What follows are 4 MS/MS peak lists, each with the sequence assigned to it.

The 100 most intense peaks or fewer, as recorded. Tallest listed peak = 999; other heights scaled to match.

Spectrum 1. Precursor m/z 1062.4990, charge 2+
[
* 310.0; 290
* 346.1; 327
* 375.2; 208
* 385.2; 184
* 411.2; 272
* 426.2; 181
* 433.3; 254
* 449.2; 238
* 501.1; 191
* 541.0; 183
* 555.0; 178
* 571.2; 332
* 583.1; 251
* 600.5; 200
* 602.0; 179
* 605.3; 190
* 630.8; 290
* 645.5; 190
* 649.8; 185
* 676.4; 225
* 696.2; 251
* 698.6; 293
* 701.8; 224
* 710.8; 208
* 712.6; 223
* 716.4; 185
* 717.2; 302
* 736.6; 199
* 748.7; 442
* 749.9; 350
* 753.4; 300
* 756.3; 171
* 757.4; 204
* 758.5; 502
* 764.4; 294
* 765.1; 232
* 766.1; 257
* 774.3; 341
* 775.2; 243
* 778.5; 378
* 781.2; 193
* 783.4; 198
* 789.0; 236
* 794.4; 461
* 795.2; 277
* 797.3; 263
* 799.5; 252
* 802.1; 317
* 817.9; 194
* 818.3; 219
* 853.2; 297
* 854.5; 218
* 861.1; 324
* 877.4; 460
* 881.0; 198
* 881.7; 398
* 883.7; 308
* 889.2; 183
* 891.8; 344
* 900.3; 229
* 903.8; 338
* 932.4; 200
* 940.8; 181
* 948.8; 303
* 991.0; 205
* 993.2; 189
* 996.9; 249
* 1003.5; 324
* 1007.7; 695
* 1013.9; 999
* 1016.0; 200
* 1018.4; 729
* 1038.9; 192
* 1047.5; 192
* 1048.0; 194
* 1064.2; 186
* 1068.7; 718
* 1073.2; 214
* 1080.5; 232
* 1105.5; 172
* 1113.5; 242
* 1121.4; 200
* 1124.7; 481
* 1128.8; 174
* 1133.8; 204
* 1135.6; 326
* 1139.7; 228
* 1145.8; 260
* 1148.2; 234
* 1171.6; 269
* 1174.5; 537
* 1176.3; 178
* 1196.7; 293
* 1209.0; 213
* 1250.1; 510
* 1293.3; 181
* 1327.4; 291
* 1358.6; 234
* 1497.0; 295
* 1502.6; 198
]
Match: ESELVATM(ox)EQAAGDLFSPGR - 90%
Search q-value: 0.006
Precursor neutral mass: 2122.983 Da
Ion assignments:
| m/z | ion |
|---|---|
| 346.1 | b3 |
| 676.4 | y6 |
| 748.7 | y14 2+ |
| 877.4 | b8 |

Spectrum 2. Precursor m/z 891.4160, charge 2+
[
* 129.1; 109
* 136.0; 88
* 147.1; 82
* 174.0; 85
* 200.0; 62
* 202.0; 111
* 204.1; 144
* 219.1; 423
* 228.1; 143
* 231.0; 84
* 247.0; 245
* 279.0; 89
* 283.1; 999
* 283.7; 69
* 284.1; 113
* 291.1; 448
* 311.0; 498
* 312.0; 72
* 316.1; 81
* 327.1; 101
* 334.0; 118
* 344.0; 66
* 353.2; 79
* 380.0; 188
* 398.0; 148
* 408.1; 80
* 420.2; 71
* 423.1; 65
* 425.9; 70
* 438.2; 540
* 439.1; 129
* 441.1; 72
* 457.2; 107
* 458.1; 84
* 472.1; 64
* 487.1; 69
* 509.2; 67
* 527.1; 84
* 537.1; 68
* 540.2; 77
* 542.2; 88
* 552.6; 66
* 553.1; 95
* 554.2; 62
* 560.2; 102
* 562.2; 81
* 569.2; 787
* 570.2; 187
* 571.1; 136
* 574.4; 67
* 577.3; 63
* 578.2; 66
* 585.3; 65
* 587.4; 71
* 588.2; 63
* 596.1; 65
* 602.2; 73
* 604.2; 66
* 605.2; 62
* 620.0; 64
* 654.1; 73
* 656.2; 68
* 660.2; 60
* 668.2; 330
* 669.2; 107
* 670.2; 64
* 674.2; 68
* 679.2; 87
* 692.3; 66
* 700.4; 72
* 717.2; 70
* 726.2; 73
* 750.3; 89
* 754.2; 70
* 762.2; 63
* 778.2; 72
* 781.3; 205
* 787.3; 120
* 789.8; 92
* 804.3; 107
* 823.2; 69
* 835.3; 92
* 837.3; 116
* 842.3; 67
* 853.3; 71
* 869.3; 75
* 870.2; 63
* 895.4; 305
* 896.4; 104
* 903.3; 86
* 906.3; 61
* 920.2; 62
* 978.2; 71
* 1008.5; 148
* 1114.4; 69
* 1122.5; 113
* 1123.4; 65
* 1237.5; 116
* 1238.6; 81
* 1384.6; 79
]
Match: M(ox)YSFDNLNLVMFSGK - 99%
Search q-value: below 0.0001
Precursor neutral mass: 1780.817 Da
Ion assignments:
| m/z | ion |
|---|---|
| 129.1 | y1-H2O |
| 136.0 | imm Y |
| 147.1 | y1 |
| 204.1 | y2 |
| 283.1 | a2 |
| 291.1 | y3 |
| 311.0 | b2 |
| 380.0 | b3-H2O |
| 398.0 | b3 |
| 420.2 | y4-H2O |
| 438.2 | y4 |
| 439.1 | y4 isotope |
| 527.1 | b4-H2O |
| 562.2 | y10 2+ |
| 569.2 | y5 |
| 570.2 | y5 isotope |
| 660.2 | b5 |
| 668.2 | y6 |
| 669.2 | y6 isotope |
| 781.3 | y7 |
| 869.3 | b7-H2O |
| 895.4 | y8 |
| 896.4 | y8 isotope |
| 1008.5 | y9 |
| 1114.4 | b9 |
| 1122.5 | y10 |
| 1123.4 | y10 isotope |
| 1237.5 | y11 |
| 1238.6 | y11 isotope |
| 1384.6 | y12 |

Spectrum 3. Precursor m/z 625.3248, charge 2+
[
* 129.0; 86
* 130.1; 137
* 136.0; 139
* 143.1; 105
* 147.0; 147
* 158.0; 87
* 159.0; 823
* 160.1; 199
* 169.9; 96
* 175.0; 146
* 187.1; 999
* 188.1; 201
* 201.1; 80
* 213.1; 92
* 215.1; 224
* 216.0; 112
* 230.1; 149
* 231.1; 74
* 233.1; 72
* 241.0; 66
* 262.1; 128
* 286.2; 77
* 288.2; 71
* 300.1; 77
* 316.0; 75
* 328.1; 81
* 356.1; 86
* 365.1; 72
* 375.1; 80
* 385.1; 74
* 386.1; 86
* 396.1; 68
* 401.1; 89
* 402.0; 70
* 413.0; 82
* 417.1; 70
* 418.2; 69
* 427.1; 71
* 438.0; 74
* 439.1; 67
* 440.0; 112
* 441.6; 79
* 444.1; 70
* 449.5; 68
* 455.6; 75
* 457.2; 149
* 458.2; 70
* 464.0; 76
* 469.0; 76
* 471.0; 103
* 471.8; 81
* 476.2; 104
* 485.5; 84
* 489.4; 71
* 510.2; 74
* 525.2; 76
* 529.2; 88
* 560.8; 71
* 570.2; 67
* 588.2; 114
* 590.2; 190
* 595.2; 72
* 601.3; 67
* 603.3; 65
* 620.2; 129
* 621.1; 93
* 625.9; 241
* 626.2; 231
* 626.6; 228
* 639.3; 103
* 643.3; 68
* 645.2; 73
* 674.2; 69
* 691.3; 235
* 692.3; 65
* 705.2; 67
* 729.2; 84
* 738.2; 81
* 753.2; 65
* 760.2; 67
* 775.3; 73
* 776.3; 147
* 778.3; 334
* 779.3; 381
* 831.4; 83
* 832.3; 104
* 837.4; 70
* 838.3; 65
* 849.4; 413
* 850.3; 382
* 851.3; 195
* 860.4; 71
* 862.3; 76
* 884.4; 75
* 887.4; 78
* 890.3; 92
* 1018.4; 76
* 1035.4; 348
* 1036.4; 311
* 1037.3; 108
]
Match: TLWASTNTIDK - 99%
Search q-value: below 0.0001
Precursor neutral mass: 1248.635 Da
Ion assignments:
| m/z | ion |
|---|---|
| 129.0 | y1-H2O |
| 147.0 | y1 |
| 159.0 | imm W |
| 187.1 | a2 |
| 215.1 | b2 |
| 262.1 | y2 |
| 375.1 | y3 |
| 401.1 | b3 |
| 476.2 | y4 |
| 590.2 | y5 |
| 691.3 | y6 |
| 692.3 | y6 isotope |
| 760.2 | y7-H2O |
| 778.3 | y7 |
| 831.4 | y8-H2O |
| 849.4 | y8 |
| 1018.4 | y9-NH3 |
| 1035.4 | y9 |

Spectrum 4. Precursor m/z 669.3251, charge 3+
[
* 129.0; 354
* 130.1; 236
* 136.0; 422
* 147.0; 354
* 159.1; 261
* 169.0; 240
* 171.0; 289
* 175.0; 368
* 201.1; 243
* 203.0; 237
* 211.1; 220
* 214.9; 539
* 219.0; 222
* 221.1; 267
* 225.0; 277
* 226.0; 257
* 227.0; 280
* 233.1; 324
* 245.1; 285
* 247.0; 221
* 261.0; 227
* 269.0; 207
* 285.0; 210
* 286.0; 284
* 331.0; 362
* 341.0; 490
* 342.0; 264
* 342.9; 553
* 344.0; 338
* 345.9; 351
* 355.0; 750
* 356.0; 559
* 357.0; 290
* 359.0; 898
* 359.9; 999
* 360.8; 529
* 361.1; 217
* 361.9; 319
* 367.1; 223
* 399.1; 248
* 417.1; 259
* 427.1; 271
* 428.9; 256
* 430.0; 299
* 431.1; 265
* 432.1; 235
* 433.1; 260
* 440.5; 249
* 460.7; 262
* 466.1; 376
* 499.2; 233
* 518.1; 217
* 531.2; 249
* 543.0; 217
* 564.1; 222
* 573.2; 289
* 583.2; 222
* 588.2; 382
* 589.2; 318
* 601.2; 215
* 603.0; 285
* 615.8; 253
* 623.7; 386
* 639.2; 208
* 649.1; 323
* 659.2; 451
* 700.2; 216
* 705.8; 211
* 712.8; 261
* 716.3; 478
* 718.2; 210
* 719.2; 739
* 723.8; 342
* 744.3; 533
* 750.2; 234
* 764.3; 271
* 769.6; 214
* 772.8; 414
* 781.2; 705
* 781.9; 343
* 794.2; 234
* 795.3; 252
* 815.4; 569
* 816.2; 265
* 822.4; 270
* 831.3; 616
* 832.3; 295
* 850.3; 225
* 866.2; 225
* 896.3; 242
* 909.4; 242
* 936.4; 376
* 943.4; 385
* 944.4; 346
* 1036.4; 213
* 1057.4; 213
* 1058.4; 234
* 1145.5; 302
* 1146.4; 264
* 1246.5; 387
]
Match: VDMVDEATSDKVQNWLR - 99%
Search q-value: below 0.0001
Precursor neutral mass: 2004.953 Da
Ion assignments:
| m/z | ion |
|---|---|
| 159.1 | imm W |
| 175.0 | y1 |
| 214.9 | b2 |
| 345.9 | b3 |
| 427.1 | b4-H2O |
| 573.2 | y9 2+ |
| 588.2 | y4 |
| 623.7 | y10 2+ |
| 659.2 | y11 2+ |
| 716.3 | y5 |
| 723.8 | y12 2+ |
| 781.2 | y13 2+ |
| 815.4 | y6 |
| 816.2 | y6 isotope |
| 831.3 | y14 2+ |
| 896.3 | y15 2+ |
| 943.4 | y7 |
| 1058.4 | y8 |
| 1145.5 | y9 |
| 1146.4 | y9 isotope |
| 1246.5 | y10 |

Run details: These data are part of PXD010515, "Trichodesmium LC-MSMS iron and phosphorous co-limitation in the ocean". The sample was obtained from Trichodesmium erythraeum IMS101. Trichodesmium erythraeum IMS101 was grown under replete, iron-limited, phosphorus-limited and Fe/P co-limited conditions. Cell lines had been selected under 380 or 750 ppm CO2 for about 7 years. The study compares label-free proteomes across nutrient and CO2 treatments with three biological replicates each. Conditions of this sample: strain: IMS101. Proteins were digested with trypsin. The spectra were recorded on Orbitrap Fusion. Low-resolution MS/MS; allow 0.5 m/z on fragment masses.